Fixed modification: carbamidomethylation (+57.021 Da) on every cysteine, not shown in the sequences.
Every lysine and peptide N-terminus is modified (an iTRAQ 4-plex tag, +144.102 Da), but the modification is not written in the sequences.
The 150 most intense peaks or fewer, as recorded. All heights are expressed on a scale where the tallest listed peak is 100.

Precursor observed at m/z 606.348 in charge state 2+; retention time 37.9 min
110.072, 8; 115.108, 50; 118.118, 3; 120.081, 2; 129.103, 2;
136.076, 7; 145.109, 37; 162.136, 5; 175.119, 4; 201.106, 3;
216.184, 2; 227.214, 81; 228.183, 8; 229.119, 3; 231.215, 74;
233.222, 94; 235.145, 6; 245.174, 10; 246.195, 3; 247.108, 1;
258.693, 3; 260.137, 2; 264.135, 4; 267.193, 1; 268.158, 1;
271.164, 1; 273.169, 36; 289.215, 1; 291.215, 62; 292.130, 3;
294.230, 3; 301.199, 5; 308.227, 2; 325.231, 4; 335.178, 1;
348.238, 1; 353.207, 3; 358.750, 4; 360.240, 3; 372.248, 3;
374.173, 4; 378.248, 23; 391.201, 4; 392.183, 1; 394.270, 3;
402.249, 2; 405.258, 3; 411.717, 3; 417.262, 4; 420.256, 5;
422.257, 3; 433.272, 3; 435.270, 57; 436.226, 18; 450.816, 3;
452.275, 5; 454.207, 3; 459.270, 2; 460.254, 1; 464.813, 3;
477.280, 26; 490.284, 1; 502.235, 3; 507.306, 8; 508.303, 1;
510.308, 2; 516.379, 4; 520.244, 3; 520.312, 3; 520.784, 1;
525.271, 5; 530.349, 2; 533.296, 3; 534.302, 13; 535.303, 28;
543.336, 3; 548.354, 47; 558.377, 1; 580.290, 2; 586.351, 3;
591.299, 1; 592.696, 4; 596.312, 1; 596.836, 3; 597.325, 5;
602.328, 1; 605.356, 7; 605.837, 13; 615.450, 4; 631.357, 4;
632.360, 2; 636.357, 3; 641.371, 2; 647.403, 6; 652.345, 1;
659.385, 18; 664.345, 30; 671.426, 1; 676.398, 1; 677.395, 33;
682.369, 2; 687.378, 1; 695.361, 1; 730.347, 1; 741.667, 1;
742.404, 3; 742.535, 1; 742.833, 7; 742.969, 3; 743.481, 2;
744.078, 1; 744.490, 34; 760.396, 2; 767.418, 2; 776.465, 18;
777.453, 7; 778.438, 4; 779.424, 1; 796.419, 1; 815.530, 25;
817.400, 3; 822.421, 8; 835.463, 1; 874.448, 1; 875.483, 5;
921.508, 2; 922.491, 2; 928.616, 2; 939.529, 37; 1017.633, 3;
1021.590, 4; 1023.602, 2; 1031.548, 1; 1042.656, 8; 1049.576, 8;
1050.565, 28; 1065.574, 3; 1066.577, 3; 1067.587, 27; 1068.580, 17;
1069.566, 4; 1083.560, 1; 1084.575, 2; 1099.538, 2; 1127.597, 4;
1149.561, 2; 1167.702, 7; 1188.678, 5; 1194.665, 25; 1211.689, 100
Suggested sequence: QYVEIGSK
Probability correct: 99%
Calculated mass: 1210.6801 Da | Intensity explained: 43% | Backbone bonds with an ion: 7 of 7 | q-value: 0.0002 | Protein: 2-C-methyl-D-erythritol 4-phosphate cytidylyltransferase (ispD, Q5F829) | Residues: 25-32 | Organism: Neisseria gonorrhoeae | Neutral mass: 1210.681 Da
What each peak is: 1211.689 [parent], 291.215 [y1], 435.270 [y3], 115.108 [reporter ion], 548.354 [y4], 939.529 [y7], 145.109 [whole tag], 273.169 [b1], 677.395 [y5], 664.345 [b4], 535.303 [b3], 378.248 [y2], 659.385 [y5-H2O], 776.465 [y6], 245.174 [a1], 507.306 [a3], 136.076 [Y immonium], 417.262 [y3-H2O], 374.173 [internal-YVE-H2O], 360.240 [y2-H2O], 530.349 [y4-H2O], 760.396 [b5-NH3], 392.183 [internal-YVE]

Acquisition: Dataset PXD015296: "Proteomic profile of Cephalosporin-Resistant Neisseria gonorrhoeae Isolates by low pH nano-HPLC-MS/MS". The origin of the sample is Neisseria gonorrhoeae. The sample: material: cells; medium: GC agar; time: 20 h growth; extract: whole-cell lysate, tryptic peptides; itraq channels: reference strain ATCC 49226 (114) and three cephalosporin-resistant clinical isolates (115, 116, 117). Protease for the digest: trypsin. Mass spectrometer: Q Exactive.